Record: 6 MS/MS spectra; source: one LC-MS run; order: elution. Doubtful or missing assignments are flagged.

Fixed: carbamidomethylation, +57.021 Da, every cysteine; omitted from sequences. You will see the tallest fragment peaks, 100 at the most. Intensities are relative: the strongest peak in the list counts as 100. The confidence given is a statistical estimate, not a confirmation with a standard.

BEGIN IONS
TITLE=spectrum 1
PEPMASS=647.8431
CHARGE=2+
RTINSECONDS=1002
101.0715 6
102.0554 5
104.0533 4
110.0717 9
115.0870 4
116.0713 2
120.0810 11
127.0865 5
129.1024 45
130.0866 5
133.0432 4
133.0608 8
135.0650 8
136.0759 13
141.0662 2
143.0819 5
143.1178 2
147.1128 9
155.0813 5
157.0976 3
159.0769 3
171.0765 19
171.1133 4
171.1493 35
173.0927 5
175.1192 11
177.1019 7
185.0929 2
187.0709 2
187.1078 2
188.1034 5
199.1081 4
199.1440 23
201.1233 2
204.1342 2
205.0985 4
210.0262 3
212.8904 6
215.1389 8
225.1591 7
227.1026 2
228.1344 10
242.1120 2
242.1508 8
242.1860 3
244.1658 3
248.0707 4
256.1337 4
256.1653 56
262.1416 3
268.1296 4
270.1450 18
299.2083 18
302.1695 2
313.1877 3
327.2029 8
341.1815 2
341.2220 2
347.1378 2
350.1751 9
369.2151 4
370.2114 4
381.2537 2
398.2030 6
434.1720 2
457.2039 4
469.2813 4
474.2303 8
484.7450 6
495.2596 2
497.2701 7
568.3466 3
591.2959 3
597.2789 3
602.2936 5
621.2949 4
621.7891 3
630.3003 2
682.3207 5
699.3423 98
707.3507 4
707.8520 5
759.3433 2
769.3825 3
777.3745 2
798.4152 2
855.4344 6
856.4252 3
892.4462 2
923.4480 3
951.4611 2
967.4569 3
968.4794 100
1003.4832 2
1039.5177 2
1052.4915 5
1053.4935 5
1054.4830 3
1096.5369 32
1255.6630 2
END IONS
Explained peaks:
| m/z | ion |
|---|---|
| 175.1192 | y1+ |
| 474.2303 | y4+ |
| 602.2936 | y6+ |
| 699.3423 | y7+ |
| 350.1751 | y7++ |
| 798.4152 | y8+ |
| 855.4344 | y9+ |
| 968.4794 | y10+ |
| 484.7450 | y10++ |
| 1039.5177 | y11+ |
| 1096.5369 | y12+ |
| 199.1440 | b2+ |
| 256.1653 | b3+ |
| 327.2029 | b4+ |
| 497.2701 | b6+ |
| 457.2039 | y4-NH3+ |
| 682.3207 | y7-NH3+ |
| 951.4611 | y10-NH3+ |
| 171.1493 | a2+ |
| 299.2083 | a4+ |
| 127.0865 | int(PG-CO) |
| 129.1024 | int(VG-CO) |
| 143.0819 | int(P[Oxidation]G-CO) |
| 155.0813 | int(PG) |
| 157.0976 | int(VG) |
| 159.0769 | int(GE-CO) |
| 171.0765 | int(P[Oxidation]G) |
| 185.0929 | int(AP[Oxidation]) |
| 187.0709 | int(GE) |
| 228.1344 | int(VGA) |
| 242.1120 | int(GAP[Oxidation]) |
| 270.1450 | int(P[Oxidation]GV) |
| 341.1815 | int(VGAP[Oxidation]) |
| 495.2596 | int(P[Oxidation]GVPGA) |
| 102.0554 | E immonium |
ID: VVGAP[Oxidation]GVPGAP[Oxidation]GER
Confidence in the match: 75%
Competing matches: none of these, 25%
Neutral mass: 1293.672 Da

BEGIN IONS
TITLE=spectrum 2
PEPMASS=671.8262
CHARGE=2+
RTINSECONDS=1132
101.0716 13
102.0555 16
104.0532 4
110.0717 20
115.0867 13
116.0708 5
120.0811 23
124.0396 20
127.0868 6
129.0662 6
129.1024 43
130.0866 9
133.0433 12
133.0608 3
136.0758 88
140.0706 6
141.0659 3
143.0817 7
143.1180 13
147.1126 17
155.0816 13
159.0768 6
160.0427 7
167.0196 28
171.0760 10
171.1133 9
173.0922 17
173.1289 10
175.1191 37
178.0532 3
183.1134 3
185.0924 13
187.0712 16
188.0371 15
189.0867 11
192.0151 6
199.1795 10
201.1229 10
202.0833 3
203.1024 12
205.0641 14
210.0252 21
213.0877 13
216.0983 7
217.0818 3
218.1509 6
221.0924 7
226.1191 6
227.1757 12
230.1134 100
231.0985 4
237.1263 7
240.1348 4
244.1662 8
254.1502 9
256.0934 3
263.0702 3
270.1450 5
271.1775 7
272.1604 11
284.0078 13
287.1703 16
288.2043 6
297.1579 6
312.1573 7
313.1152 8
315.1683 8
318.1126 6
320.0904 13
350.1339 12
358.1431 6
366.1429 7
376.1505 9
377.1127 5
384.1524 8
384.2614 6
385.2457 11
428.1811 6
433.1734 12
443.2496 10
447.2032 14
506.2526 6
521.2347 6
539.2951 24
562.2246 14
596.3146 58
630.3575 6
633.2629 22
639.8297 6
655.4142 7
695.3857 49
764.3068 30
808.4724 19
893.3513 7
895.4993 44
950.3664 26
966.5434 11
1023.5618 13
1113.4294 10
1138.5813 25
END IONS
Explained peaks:
| m/z | ion |
|---|---|
| 175.1191 | y1+ |
| 539.2951 | y5+ |
| 596.3146 | y6+ |
| 695.3857 | y7+ |
| 808.4724 | y8+ |
| 895.4993 | y9+ |
| 966.5434 | y10+ |
| 1023.5618 | y11+ |
| 1138.5813 | y12+ |
| 205.0641 | b2+ |
| 320.0904 | b3+ |
| 377.1127 | b4+ |
| 141.0659 | b2-CH4SO+ |
| 256.0934 | b3-CH4SO+ |
| 313.1152 | b4-CH4SO+ |
| 384.1524 | b5-CH4SO+ |
| 639.8297 | p-CH4SO++ |
| 216.0983 | int(GAS) |
| 254.1502 | int(VGP) |
| 272.1604 | int(ASI) |
| 104.0532 | M immonium |
ID: GM[Oxidation]DGASIVGPP[Oxidation]GPR
Confidence in the match: 65%
Competing matches: none of these, 35%
Neutral mass: 1341.638 Da

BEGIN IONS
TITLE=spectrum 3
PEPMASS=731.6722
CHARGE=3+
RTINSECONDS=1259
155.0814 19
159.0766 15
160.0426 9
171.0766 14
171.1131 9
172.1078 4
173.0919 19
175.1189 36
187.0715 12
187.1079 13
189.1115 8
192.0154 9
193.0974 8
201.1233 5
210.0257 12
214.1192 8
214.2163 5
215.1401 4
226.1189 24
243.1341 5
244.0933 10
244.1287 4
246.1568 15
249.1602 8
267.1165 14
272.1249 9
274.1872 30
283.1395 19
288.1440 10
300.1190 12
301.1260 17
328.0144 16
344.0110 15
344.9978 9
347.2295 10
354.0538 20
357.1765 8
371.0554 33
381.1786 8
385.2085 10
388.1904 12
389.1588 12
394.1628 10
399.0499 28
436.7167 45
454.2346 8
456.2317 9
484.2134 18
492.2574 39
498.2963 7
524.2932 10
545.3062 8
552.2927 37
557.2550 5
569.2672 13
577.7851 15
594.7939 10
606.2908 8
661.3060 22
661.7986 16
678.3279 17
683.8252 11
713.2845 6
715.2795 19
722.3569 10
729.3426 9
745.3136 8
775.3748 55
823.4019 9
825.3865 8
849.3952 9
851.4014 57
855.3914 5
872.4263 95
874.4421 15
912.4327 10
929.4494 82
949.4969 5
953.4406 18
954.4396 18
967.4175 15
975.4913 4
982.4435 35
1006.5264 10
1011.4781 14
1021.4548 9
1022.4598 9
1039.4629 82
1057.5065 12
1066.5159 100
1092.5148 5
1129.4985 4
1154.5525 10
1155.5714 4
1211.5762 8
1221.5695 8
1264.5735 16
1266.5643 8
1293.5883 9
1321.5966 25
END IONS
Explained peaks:
| m/z | ion |
|---|---|
| 175.1189 | y1+ |
| 492.2574 | y4+ |
| 678.3279 | y6+ |
| 775.3748 | y7+ |
| 388.1904 | y7++ |
| 872.4263 | y8+ |
| 436.7167 | y8++ |
| 929.4494 | y9+ |
| 1057.5065 | y10+ |
| 1154.5525 | y11+ |
| 577.7851 | y11++ |
| 1211.5762 | y12+ |
| 606.2908 | y12++ |
| 552.2927 | b6+ |
| 722.3569 | b8+ |
| 851.4014 | b9+ |
| 982.4435 | b10+ |
| 1039.4629 | b11+ |
| 1264.5735 | b13+ |
| 1321.5966 | b14+ |
| 661.3060 | b14++ |
| 855.3914 | y8-NH3+ |
| 569.2672 | y11-NH3++ |
| 1021.4548 | b11-H2O+ |
| 524.2932 | a6+ |
| 823.4019 | a9+ |
| 155.0814 | int(GP) |
| 159.0766 | int(GE-CO) |
| 171.0766 | int(P[Oxidation]G) |
| 187.0715 | int(GE) |
| 226.1189 | int(PQ) |
| 283.1395 | int(GPQ) |
| 300.1190 | int(P[Oxidation]GE) |
| 381.1786 | int(PPGE) |
| 1022.4598 | b11-H2O+ M+1 |
ID: RGPP[Oxidation]GAP[Oxidation]GEMGPQGPPGEP[Oxidation]GFR
Confidence in the match: 70%
Competing matches: none of these, 30%
Neutral mass: 2191.995 Da

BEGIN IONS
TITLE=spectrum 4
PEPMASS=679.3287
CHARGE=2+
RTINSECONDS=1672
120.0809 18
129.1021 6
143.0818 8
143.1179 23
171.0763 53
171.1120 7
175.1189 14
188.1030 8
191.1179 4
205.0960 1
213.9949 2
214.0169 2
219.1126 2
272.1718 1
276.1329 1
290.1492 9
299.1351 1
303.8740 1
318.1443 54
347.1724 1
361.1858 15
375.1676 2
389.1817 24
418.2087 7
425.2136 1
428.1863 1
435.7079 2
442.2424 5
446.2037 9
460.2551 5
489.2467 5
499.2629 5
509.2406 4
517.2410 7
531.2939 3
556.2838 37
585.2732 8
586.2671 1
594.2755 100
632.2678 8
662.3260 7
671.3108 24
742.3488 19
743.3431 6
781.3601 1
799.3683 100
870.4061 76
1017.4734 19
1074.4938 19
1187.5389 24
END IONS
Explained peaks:
| m/z | ion |
|---|---|
| 175.1189 | y1+ |
| 272.1718 | y2+ |
| 442.2424 | y4+ |
| 499.2629 | y5+ |
| 556.2838 | y6+ |
| 671.3108 | y7+ |
| 742.3488 | y8+ |
| 799.3683 | y9+ |
| 870.4061 | y10+ |
| 435.7079 | y10++ |
| 1017.4734 | y11+ |
| 509.2406 | y11++ |
| 1074.4938 | y12+ |
| 1187.5389 | y13+ |
| 594.2755 | y13++ |
| 171.1120 | b2+ |
| 425.2136 | y4-NH3+ |
| 781.3601 | y9-H2O+ |
| 585.2732 | y13-H2O++ |
| 143.1179 | a2+ |
| 143.0818 | int(P[Oxidation]G-CO) |
| 171.0763 | int(P[Oxidation]G) |
| 191.1179 | int(FA-CO) |
| 205.0960 | int(GF) |
| 219.1126 | int(FA) |
| 276.1329 | int(GFA) |
| 318.1443 | int(P[Oxidation]GF) |
| 347.1724 | int(FAGA) |
| 389.1817 | int(P[Oxidation]GFA) |
| 446.2037 | int(P[Oxidation]GFAG) |
| 517.2410 | int(P[Oxidation]GFAGA) |
| 120.0809 | F immonium |
ID: GIP[Oxidation]GFAGADGGP[Oxidation]GPR
Confidence in the match: 75%
Competing matches: none of these, 25%
Neutral mass: 1356.643 Da

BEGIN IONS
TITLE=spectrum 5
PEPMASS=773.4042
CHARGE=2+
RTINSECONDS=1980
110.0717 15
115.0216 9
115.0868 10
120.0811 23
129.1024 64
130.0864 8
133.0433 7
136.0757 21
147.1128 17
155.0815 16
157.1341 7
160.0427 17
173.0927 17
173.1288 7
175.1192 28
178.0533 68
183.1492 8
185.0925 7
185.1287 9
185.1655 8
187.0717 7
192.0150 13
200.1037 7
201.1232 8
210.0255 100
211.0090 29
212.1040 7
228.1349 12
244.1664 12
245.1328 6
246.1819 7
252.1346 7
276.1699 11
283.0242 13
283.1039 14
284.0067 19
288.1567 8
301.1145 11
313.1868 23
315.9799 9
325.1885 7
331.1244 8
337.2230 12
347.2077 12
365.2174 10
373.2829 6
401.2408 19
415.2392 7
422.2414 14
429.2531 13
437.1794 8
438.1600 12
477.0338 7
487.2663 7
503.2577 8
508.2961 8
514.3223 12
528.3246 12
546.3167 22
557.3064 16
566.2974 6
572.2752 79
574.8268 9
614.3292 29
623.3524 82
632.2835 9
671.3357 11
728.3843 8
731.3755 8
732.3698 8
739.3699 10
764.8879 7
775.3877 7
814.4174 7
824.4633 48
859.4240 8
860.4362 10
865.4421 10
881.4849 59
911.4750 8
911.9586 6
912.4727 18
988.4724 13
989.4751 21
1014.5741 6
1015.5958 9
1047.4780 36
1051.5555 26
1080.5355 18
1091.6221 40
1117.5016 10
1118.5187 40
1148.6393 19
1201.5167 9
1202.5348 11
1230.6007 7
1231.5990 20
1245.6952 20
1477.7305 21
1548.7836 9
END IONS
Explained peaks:
| m/z | ion |
|---|---|
| 175.1192 | y1+ |
| 557.3064 | y5+ |
| 614.3292 | y6+ |
| 824.4633 | y8+ |
| 881.4849 | y9+ |
| 1091.6221 | y11+ |
| 546.3167 | y11++ |
| 1148.6393 | y12+ |
| 574.8268 | y12++ |
| 1245.6952 | y13+ |
| 623.3524 | y13++ |
| 187.0717 | b2+ |
| 301.1145 | b3+ |
| 283.1039 | b3-H2O+ |
| 437.1794 | b5-H2O+ |
| 438.1600 | b5-NH3+ |
| 764.8879 | p-NH3++ |
| 252.1346 | int(PGP) |
| 325.1885 | int(GPLG) |
| 365.2174 | int(PGPL) |
| 422.2414 | int(PGPLG) |
ID: EGNPGPLGPIGP[Oxidation]P[Oxidation]GVR
Confidence in the match: 70%
Competing matches: none of these, 30%
Neutral mass: 1544.794 Da

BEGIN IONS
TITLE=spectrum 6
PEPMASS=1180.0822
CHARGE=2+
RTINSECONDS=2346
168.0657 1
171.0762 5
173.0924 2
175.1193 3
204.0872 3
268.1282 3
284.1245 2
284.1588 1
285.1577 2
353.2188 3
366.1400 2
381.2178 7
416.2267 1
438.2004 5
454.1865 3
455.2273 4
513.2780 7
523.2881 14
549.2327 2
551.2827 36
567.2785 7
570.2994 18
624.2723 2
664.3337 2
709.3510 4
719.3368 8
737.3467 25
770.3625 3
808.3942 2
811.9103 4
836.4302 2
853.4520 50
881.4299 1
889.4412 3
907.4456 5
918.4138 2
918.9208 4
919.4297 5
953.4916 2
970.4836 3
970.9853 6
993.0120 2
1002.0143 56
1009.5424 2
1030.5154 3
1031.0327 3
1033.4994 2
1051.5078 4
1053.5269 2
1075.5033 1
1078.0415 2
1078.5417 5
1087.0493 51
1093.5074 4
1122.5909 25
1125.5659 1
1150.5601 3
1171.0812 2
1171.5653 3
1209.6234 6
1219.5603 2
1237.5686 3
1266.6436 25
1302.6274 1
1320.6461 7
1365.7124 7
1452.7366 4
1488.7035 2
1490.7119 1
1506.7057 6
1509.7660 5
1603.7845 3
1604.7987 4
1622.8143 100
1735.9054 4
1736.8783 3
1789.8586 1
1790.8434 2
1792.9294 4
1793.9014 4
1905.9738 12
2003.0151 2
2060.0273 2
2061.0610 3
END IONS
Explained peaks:
| m/z | ion |
|---|---|
| 175.1193 | y1+ |
| 416.2267 | y4+ |
| 513.2780 | y5+ |
| 570.2994 | y6+ |
| 853.4520 | y9+ |
| 1009.5424 | y11+ |
| 1122.5909 | y12+ |
| 1209.6234 | y13+ |
| 1266.6436 | y14+ |
| 1365.7124 | y15+ |
| 1452.7366 | y16+ |
| 1509.7660 | y17+ |
| 1622.8143 | y18+ |
| 811.9103 | y18++ |
| 1735.9054 | y19+ |
| 1792.9294 | y20+ |
| 1905.9738 | y21+ |
| 953.4916 | y21++ |
| 2003.0151 | y22+ |
| 1002.0143 | y22++ |
| 2060.0273 | y23+ |
| 1030.5154 | y23++ |
| 1087.0493 | y24++ |
| 737.3467 | b8+ |
| 1093.5074 | b12+ |
| 1237.5686 | b14+ |
| 1506.7057 | b17+ |
| 1789.8586 | b20+ |
| 836.4302 | y9-NH3+ |
| 1604.7987 | y18-H2O+ |
| 993.0120 | y22-H2O++ |
| 1078.0415 | y24-H2O++ |
| 1078.5417 | y24-NH3++ |
| 549.2327 | b6-H2O+ |
| 719.3368 | b8-H2O+ |
| 1075.5033 | b12-H2O+ |
| 1219.5603 | b14-H2O+ |
| 1488.7035 | b17-H2O+ |
| 709.3510 | a8+ |
| 1171.0812 | p-H2O++ |
| 1171.5653 | p-NH3++ |
| 171.0762 | int(P[Oxidation]G) |
| 268.1282 | int(P[Oxidation]GP) |
| 284.1588 | int(P[Oxidation]GL) |
| 438.2004 | int(P[Oxidation]GPP[Oxidation]G) |
| 551.2827 | int(P[Oxidation]GPP[Oxidation]GL) |
ID: GEP[Oxidation]GPP[Oxidation]GLP[Oxidation]GSVGSP[Oxidation]GVP[Oxidation]GIGPP[Oxidation]GAR
Confidence in the match: 70%
Competing matches: none of these, 30%
Neutral mass: 2358.150 Da

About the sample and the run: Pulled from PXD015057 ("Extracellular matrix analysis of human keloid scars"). The sample derives from Homo sapiens. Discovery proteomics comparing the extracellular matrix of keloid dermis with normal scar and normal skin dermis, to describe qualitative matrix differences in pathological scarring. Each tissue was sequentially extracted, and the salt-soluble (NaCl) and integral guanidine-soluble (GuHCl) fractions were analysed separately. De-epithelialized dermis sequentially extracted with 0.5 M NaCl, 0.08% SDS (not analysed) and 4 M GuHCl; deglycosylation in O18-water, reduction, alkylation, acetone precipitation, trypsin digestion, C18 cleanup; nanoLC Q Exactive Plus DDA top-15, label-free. Conditions of this sample: material: dermis (de-epithelialized skin); extract: 0.5 M sodium chloride (loosely bound ECM fraction). Cleavage enzyme: trypsin.